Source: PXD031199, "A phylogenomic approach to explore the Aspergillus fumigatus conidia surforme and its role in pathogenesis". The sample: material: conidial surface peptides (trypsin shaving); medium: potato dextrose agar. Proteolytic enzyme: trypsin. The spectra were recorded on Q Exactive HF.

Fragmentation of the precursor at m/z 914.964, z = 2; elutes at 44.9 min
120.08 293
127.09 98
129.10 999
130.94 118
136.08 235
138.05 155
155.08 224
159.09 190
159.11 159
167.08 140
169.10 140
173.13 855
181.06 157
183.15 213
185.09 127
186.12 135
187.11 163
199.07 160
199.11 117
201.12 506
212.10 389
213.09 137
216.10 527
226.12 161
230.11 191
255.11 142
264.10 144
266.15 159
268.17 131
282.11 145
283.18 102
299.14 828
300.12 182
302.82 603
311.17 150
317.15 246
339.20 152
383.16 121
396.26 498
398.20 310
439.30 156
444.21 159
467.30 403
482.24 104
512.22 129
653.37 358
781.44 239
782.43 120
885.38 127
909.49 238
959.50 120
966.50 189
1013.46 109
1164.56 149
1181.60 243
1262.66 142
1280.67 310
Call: KGPIAWQQGNTVSQTVD
Probability: 99%
Chemical formula: C79H125N23O27
Matched intensity: 37%
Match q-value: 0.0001
Observed mass: 1827.913 Da
Order taken from the database: K1-G2, N10-T11, S13-D17
Assigned peaks: internal SQT-H2O 299.14 | b4 396.26 | b5 467.30 | b6 653.37 | b12 1280.67 | internal SQT 317.15 | b11 1181.60 | b7 781.44 | b8 909.49 | imm W 159.09 | b9 966.50 | y4-H2O 444.21 | b3-NH3 266.15 | a5 439.30 | internal GPIA 339.20 | b11-NH3 1164.56 | b12-H2O 1262.66 | b2-NH3 169.10 | b2 186.12 | internal GPI 268.17 | b3 283.18